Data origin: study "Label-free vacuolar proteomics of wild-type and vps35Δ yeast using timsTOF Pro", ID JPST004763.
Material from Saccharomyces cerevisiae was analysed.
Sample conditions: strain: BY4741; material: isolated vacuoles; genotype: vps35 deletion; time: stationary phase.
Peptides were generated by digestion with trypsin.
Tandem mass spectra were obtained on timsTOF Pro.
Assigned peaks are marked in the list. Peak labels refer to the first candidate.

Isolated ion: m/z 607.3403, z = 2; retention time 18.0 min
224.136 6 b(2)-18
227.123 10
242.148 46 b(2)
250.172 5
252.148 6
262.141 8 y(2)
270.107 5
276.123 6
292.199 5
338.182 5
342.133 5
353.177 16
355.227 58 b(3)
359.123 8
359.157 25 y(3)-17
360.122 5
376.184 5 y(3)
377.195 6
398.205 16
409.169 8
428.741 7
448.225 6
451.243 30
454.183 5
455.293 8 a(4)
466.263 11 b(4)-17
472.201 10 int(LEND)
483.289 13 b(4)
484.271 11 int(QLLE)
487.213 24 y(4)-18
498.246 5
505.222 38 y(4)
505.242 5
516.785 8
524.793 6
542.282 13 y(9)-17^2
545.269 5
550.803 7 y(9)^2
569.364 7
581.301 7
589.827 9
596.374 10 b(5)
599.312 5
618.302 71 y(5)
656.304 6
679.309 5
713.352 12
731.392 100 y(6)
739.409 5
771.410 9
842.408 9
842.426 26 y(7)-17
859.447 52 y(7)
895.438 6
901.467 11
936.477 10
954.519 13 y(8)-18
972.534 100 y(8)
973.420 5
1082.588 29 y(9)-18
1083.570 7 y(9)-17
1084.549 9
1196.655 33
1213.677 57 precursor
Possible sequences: {"LQLQLLENDK": "99%"}
PTMs: none
Elemental formula: C53H92N14O18
Mass error: -4.4 ppm
Species: Saccharomyces cerevisiae